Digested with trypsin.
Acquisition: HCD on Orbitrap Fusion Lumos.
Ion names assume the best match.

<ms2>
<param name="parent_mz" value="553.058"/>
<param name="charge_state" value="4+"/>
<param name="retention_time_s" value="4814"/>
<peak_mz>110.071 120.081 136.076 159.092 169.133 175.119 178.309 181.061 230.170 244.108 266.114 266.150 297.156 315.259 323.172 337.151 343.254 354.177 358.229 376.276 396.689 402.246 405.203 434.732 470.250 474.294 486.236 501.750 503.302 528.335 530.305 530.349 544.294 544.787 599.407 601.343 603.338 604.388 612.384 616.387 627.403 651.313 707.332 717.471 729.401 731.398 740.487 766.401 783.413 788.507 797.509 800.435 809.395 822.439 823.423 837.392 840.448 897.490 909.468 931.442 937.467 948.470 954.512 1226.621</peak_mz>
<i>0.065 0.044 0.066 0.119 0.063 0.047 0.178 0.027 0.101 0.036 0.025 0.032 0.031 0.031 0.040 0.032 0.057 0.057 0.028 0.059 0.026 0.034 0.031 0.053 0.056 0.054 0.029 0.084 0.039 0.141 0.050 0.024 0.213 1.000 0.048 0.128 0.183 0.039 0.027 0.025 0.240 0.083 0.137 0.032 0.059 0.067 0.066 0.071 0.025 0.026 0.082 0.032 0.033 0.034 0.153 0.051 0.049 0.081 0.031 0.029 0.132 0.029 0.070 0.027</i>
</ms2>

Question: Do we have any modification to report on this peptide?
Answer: Yes; a TMT 6/10/11-plex tag on the N-terminus.

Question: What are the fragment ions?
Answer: {"y1+ +R": 175.12, "y3+ +NL": 402.25, "y4+ +Q": 530.31, "y5+ +A": 601.34, "y6+ +Q": 729.40, "y7+ +A": 800.44, "y8+ +P": 897.49, "y9+ +G": 954.51, "y12+ +GSQ": 1226.62, "b1+ +[+229.1629]-Q": 358.23, "b3+ +IG": 528.34, "b4+ +V": 627.40, "b5+ +I": 740.49, "b6+ +G": 797.51, "y7-NH3+": 783.41, "a4+": 599.41, "internal-PAQ": 297.16, "internal-QGPA": 354.18, "W immonium": 159.09, "tag ion": 230.17}

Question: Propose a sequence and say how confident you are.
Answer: [+229.1629]-QIGVIGWGSQGPAQAQNLR, firm

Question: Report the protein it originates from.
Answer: Ketol-acid reductoisomerase, chloroplastic (At3g58610, Q05758), residues 121 to 139.

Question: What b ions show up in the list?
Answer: b1, b3, b4, b5 and b6.

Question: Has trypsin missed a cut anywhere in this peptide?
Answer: The peptide contains none.

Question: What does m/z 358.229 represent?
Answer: The peak at m/z 358.229 is assigned to b1+, which represents the first residue (Q), charge 1+.